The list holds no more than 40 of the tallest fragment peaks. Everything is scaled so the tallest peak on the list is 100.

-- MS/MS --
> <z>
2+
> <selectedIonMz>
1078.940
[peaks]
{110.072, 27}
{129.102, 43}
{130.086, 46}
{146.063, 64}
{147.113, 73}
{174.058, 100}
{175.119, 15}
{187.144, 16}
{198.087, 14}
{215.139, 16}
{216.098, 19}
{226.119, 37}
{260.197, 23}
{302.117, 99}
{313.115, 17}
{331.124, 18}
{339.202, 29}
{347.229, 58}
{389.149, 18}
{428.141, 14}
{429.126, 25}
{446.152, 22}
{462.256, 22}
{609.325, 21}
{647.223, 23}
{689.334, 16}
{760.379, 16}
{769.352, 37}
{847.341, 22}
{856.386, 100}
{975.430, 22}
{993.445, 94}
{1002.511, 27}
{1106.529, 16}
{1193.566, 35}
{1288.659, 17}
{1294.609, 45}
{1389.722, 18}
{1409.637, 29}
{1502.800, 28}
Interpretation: [Acetyl]-MQSDDEDTSLHSC[Carbamidomethyl]FDSLK (99%)
Mods: acetylation on the N-terminus and carbamidomethylation on C13 | Monoisotopic mass: 2155.8674 Da | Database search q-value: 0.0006 | Protein match: Ragulator complex protein LAMTOR1 (LOC118271077, A0A9R0DRJ6) | Taxon: Spodoptera frugiperda
Assigned peaks: y7+ (856.386); b1+ (174.058); b2+ (302.117); y8+ (993.445); y1+ (147.113); a1+ (146.063); y3+ (347.229); y1-NH3+ (130.086); y11+ (1294.609); y1-H2O+ (129.102); y6+ (769.352); y10+ (1193.566); y12+ (1409.637); imm(H) (110.072); y2+ (260.197); internal-QSDD (446.152); y8-H2O+ (975.430); y4+ (462.256); y5+ (609.325); internal-QS (216.098); b3+ (389.149); internal-QSD (331.124); internal-QSD-H2O (313.115); y9+ (1106.529); internal-QS-H2O (198.087)

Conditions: Organisms in this study: Spodoptera frugiperda and Trichoplusia ni. Conditions of this sample: strain: Sf21; material: cells; extract: tryptic peptides, high pH reversed-phase prefractionated; method: MaxQuant Andromeda peak list, HCD FTMS. The proteins were cleaved with trypsin. The peak lists were processed by MaxQuant, which moves fragments of known charge to their 1+ m/z.